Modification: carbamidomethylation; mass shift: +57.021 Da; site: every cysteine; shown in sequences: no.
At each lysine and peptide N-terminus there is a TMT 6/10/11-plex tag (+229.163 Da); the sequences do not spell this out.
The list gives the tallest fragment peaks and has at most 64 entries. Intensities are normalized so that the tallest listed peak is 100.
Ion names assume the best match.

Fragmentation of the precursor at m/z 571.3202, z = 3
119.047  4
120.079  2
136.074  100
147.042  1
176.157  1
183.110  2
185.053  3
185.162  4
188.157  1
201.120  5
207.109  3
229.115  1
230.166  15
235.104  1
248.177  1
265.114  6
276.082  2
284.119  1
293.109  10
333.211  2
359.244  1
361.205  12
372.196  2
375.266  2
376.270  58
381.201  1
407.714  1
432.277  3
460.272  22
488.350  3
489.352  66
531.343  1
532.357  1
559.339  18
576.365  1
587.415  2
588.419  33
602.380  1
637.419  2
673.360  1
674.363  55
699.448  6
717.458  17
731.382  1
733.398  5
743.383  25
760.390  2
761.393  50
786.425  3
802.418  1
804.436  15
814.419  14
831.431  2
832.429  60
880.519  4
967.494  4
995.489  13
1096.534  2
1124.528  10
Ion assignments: 376.270 = y1 +K; 489.352 = y2 +I; 588.419 = y3 +V; 717.458 = y4 +E; 880.519 = y5 +Y; 361.205 = b1 +M; 460.272 = b2 +V; 559.339 = b3 +V; 674.363 = b4 +D; 761.393 = b5 +S; 832.429 = b6 +A; 995.489 = b7 +Y; 1124.528 = b8 +E; 359.244 = y1-17; 699.448 = y4-18; 743.383 = b5-18; 814.419 = b6-18; 333.211 = a1; 432.277 = a2; 531.343 = a3; 733.398 = a5; 804.436 = a6; 967.494 = a7; 1096.534 = a8; 201.120 = internal EV-28; 207.109 = internal AY-28; 229.115 = internal EV; 235.104 = internal AY; 265.114 = internal YE-28; 293.109 = internal YE; 136.074 = Imm-Y; 230.166 = intact tag
Suggested sequence: MVVDSAYEVIK (very high)
Mods: only the fixed ones | Molecular formula: C72[13C]8H132N14[15N]2O22S | Monoisotopic mass: 1710.9632 Da | Mass error: -14.2 ppm | From protein: L-lactate dehydrogenase B chain (Ldhb, P16125) | Protein positions: 234-244 | Protein's organism: Mus musculus | Measured neutral mass: 1710.939 Da | Order not fixed by the main ion series: none

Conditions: Species: Mus musculus. Protease used: trypsin. MS2 spectra: HCD, acquired on Orbitrap Exploris 240.